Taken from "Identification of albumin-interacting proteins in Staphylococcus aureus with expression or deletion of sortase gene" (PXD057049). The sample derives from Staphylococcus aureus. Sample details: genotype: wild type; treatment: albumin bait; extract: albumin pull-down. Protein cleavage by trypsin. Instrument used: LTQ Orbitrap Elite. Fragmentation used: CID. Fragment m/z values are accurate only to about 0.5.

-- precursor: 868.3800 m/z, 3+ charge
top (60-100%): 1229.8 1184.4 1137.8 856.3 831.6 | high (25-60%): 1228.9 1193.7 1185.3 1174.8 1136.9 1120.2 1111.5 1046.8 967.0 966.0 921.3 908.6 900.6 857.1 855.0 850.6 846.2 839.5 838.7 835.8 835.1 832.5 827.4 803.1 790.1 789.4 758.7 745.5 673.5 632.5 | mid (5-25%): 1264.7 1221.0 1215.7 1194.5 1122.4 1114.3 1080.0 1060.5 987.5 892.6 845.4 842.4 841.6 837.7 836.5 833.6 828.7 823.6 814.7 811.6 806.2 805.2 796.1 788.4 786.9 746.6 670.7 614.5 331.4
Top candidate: VHKEC[+57.0215]C[+47.9847]HGDLLEC[+57.0215]ADDRADLAK (probable, 85%); anything else (outside chance, 15%)
Modified residues: carbamidomethylation on C5, trioxidation on C6 and carbamidomethylation on C13 | Elemental formula: C103H167N33O40S3 | Theoretical neutral mass: 2602.1210 Da | Intensity explained: 39% | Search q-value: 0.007 | Protein: Albumin (ALB, P02769) | Species: Bos taurus | Neutral mass: 2602.118 Da
Fragment matches: 331.4: y3, 614.5: b10²⁺, 632.5: y11²⁺, 670.7: b11²⁺, 673.5: y6, 745.5: y13²⁺, 788.4: y7, 796.1: b20³⁺, 803.1: y14²⁺, 805.2: b6, 831.6: y15²⁺, 835.8: y21³⁺, 850.6: b14²⁺, 908.6: b15²⁺, 966.0: b16²⁺, 1114.3: b9, 1120.2: y19²⁺, 1136.9: b19²⁺, 1184.4: y20²⁺ or b20-H2O²⁺, 1193.7: b20²⁺, 1228.9: b21²⁺